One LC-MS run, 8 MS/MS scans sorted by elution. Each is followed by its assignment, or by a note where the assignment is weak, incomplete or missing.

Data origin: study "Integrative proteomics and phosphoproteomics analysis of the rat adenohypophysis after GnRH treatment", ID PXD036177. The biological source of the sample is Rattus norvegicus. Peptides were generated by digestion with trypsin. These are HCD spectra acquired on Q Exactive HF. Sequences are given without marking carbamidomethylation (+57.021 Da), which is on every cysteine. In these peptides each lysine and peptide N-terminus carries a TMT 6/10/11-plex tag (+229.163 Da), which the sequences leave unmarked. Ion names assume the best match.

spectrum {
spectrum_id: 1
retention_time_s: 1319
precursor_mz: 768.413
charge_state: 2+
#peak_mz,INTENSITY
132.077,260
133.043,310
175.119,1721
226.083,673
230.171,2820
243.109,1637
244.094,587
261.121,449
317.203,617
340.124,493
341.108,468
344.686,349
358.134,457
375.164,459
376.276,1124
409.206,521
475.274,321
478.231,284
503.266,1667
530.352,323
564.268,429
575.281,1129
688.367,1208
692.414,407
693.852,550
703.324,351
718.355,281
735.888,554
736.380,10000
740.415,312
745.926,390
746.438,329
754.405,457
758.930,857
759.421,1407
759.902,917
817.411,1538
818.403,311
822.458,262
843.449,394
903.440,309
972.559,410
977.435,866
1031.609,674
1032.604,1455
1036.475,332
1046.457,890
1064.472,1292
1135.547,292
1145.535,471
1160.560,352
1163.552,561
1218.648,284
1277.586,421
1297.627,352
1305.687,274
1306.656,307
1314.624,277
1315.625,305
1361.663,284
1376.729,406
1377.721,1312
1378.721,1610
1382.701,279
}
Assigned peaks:
376.276	y(1)
972.559	y(6)
317.203	b(1)
564.268	b(3)
903.440	b(6)
1160.560	b(8)
759.902	p-NH3 2+
133.043	C(cam) immonium
230.171	cleaved tag
Proposed peptide: SCSPELQQ(deam)K
Est. probability: 0.15
Alternatives: SCSPELQ(deam)QK (0.10); anything else (0.75)

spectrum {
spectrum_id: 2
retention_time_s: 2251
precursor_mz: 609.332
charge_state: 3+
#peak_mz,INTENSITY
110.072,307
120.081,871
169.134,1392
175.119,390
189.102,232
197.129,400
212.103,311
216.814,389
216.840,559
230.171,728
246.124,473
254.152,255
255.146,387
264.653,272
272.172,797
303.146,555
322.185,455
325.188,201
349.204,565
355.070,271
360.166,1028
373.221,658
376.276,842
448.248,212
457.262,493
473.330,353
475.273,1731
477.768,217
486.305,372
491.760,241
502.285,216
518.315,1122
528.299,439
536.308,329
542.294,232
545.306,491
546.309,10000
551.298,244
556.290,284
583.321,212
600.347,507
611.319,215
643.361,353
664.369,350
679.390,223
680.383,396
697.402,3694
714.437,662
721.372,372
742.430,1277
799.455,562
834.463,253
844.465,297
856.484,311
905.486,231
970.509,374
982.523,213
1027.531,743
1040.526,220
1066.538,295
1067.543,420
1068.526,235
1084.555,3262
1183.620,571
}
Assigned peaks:
175.119	y(1)
272.172	y(2)
373.221	y(3)
486.305	y(4)
600.347	y(5)
697.402	y(6)
349.204	y(6) 2+
844.465	y(7)
970.509	y(9)
1027.531	y(10)
1084.555	y(11)
1183.620	y(12)
475.273	b(3)
546.309	b(4)
643.361	b(5)
742.430	b(6)
799.455	b(7)
856.484	b(8)
982.523	b(10)
255.146	y(2)-NH3
583.321	y(5)-NH3
679.390	y(6)-H2O
680.383	y(6)-NH3
448.248	y(8)-H2O 2+
1066.538	y(11)-H2O
457.262	b(3)-H2O
528.299	b(4)-H2O
518.315	a(4)
714.437	a(6)
169.134	int. PV-CO
197.129	int. PV
212.103	int. PN
254.152	int. PVG
325.188	int. PNI
120.081	F immonium
230.171	cleaved tag
Proposed peptide: GSTAPVGGGS(-h2o)FPNITPR
Est. probability: 0.80
Alternatives: anything else (0.20)

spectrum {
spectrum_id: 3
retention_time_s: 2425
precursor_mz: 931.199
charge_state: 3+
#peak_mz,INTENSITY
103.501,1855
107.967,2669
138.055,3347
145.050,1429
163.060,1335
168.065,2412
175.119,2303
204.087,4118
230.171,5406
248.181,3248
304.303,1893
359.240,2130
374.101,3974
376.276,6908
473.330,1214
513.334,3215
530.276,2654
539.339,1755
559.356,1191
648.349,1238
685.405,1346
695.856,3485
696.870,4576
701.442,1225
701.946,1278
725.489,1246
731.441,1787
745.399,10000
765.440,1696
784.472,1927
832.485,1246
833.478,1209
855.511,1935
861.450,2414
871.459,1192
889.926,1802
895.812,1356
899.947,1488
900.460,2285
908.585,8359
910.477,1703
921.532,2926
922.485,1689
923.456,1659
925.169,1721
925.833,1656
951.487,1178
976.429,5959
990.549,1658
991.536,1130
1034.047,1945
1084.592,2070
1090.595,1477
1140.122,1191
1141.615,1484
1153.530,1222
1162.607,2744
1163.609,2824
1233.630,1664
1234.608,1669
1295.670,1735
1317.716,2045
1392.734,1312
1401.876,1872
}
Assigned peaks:
376.276	y(1)
513.334	y(2)
725.489	y(4)
1401.876	y(11)
701.442	y(11) 2+
908.585	y(13) 2+
530.276	b(4)
976.429	b(8)
695.856	b(10) 2+
1034.047	b(17) 2+
1090.595	b(18) 2+
1140.122	b(19) 2+
230.171	cleaved tag
701.946	y(11) 2+ isotope
Proposed peptide: GAGDAMEN(deam)GKPGPVQVVLVHK
Est. probability: 0.70
Alternatives: anything else (0.30)

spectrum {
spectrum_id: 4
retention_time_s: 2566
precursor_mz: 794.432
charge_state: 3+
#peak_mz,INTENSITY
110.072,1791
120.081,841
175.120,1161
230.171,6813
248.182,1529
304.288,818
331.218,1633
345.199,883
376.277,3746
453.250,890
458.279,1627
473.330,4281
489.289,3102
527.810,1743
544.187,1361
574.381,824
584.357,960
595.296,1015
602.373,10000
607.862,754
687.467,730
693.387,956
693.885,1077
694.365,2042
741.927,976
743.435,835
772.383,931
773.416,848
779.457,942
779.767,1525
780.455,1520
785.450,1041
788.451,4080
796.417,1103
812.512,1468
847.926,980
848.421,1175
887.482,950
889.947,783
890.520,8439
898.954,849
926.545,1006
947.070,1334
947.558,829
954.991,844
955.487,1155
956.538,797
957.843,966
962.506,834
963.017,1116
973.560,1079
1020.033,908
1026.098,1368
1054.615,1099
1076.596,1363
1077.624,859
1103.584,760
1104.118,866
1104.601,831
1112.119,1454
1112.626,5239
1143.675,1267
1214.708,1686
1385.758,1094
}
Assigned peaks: no ion series assigned
Proposed peptide: unidentified

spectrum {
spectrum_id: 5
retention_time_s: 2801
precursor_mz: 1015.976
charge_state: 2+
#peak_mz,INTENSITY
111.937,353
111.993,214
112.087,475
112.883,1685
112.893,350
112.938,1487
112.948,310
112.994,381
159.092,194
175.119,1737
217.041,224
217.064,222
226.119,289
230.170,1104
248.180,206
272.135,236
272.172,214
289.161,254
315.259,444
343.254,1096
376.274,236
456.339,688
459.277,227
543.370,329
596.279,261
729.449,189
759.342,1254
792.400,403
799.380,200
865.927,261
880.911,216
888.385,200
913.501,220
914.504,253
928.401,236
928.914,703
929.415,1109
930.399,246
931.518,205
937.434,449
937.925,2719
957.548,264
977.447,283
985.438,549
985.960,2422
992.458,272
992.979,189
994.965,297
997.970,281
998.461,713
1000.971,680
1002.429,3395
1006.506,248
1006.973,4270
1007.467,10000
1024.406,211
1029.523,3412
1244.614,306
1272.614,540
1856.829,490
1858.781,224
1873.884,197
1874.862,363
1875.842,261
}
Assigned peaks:
175.119	y(1)
289.161	y(2)
596.279	y(5)
759.342	y(6)
888.385	y(7)
1002.429	y(8)
343.254	b(1)
456.339	b(2)
543.370	b(3)
729.449	b(4)
1029.523	b(6)
1272.614	b(8)
1856.829	b(13)
272.135	y(2)-NH3
315.259	a(1)
1244.614	a(8)
1006.973	p-H2O 2+
1007.467	p-NH3 2+
112.087	R-NH3 immonium
159.092	W immonium
230.170	cleaved tag
Proposed peptide: LISWYDNEYGYSNR with a sodium ion in place of a proton (+21.982 Da); the site is not settled
Est. probability: 0.90

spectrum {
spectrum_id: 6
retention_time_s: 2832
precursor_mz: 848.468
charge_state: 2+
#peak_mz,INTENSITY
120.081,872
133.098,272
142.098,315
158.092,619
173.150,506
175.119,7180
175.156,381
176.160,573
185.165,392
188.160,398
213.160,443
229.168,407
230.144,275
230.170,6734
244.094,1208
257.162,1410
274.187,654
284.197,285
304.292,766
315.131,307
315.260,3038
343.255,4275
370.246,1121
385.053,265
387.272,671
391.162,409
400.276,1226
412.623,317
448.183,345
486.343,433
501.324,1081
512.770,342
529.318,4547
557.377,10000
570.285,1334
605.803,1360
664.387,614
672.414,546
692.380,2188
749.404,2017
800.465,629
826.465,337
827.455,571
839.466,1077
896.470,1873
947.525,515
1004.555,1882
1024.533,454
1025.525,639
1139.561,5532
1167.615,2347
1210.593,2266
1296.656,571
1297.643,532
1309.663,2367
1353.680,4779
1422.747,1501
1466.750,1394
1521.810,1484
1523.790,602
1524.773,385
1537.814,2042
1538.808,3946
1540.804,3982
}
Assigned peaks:
175.119	y(1)
274.187	y(2)
387.272	y(3)
486.343	y(4)
557.377	y(5)
800.465	y(7)
947.525	y(8)
1004.555	y(9)
1167.615	y(10)
1296.656	y(11)
1353.680	y(12)
343.255	b(1)
400.276	b(2)
529.318	b(3)
692.380	b(4)
749.404	b(5)
896.470	b(6)
1024.533	b(7)
1139.561	b(8)
1210.593	b(9)
1309.663	b(10)
1422.747	b(11)
1521.810	b(12)
158.092	y(1)-NH3
257.162	y(2)-NH3
370.246	y(3)-NH3
315.260	a(1)
501.324	a(3)
664.387	a(4)
839.466	p-H2O 2+
185.165	int. VL-CO
213.160	int. VL
244.094	int. QN(deam)
284.197	int. AVL
315.131	int. QN(deam)A
391.162	int. FQN(deam)
448.183	int. GFQN(deam)
120.081	F immonium
230.170	cleaved tag
Proposed peptide: LGEYGFQN(deam)AVLVR
Est. probability: 0.99

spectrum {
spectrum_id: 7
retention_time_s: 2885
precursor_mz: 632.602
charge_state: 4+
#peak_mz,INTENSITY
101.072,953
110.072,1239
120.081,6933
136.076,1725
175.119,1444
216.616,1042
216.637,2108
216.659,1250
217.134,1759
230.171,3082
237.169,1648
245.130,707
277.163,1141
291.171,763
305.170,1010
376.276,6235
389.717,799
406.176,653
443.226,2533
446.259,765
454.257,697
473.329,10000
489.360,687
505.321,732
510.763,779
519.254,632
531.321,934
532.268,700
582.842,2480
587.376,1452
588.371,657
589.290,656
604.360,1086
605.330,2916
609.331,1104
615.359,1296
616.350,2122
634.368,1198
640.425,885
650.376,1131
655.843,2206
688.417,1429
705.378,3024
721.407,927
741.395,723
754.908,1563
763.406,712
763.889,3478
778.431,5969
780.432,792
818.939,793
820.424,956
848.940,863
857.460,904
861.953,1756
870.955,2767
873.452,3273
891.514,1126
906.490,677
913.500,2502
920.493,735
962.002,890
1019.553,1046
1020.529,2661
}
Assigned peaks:
376.276	y(1)
473.329	y(2)
237.169	y(2) 2+
587.376	y(3)
688.417	y(4)
655.843	y(10) 2+
705.378	y(11) 2+
754.908	y(12) 2+
818.939	y(13) 2+
650.376	b(4)
721.407	b(5)
778.431	b(6)
891.514	b(7)
531.321	b(3)-H2O
101.072	Q immonium
120.081	F immonium
230.171	cleaved tag
Proposed peptide: FTATAGIQVVGDDLTVTNPK + a sodium ion in place of a proton (+21.982 Da) (site open)
Est. probability: 0.90

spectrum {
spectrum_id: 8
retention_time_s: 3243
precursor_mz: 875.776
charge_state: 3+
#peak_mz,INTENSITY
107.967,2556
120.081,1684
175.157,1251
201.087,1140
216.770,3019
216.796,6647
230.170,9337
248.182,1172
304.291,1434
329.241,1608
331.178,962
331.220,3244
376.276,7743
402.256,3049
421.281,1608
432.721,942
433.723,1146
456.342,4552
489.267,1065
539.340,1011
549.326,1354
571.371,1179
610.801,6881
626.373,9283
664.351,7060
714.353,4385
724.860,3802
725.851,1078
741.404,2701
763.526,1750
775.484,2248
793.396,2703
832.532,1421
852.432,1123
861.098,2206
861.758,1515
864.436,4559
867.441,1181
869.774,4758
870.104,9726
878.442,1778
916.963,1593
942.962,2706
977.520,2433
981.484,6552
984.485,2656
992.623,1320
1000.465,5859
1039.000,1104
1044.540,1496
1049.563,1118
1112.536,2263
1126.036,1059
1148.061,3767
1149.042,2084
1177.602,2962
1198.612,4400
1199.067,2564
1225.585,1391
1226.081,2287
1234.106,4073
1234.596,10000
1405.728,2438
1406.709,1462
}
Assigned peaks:
376.276	y(1)
539.340	y(2)
626.373	y(3)
741.404	y(4)
984.485	y(6)
1198.612	y(8)
724.860	y(10) 2+
916.963	y(14) 2+
981.484	y(15) 2+
1039.000	y(16) 2+
1112.536	y(17) 2+
1148.061	y(18) 2+
331.220	b(1)
402.256	b(2)
549.326	b(3)
664.351	b(4)
793.396	b(5)
864.436	b(6)
977.520	b(7)
1177.602	b(9)
852.432	y(5)-H2O
869.774	p-H2O 3+
870.104	p-NH3 3+
201.087	int. EA
120.081	F immonium
230.170	cleaved tag
Proposed peptide: TAFDEAIAELDTLNEDSYK + a sodium ion in place of a proton (+21.982 Da) (site open)
Est. probability: 0.90